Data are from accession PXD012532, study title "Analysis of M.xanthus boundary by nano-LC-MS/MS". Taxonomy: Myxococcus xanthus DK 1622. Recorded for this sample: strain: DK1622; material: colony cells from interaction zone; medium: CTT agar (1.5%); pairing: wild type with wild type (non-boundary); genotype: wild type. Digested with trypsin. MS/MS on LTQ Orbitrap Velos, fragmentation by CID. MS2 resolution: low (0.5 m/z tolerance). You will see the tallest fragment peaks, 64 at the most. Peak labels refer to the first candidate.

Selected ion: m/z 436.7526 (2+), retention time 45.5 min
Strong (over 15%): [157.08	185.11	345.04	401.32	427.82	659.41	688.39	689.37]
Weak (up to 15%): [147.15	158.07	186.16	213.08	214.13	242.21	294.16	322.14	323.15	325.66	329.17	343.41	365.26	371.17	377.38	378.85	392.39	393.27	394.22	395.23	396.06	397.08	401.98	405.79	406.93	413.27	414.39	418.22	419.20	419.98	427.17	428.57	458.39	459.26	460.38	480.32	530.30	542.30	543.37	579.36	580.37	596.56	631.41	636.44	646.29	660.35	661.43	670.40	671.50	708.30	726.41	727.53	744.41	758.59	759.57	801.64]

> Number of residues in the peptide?
8 residues long.

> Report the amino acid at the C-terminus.
The residue is lysine (K).

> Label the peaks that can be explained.
147.15 is y1 +K | 294.16 is y2 +F | 393.27 is y3 +V | 530.30 is y4 +H | 631.41 is y5 +T | 688.39 is y6 +G | 345.04 is y6^2 | 401.32 is y7^2 +L | 185.11 is b2 +AL | 480.32 is b5 +GTH | 579.36 is b6 +V | 726.41 is b7 +F | 670.40 is y6-18 | 157.08 is a2 | 427.82 is prec-18^2 | 580.37 is b6 13C | 671.50 is y6-18 13C | 689.37 is y6 13C | 727.53 is b7 13C

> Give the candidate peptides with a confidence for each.
ALGTHVFK
Certainty: 0.99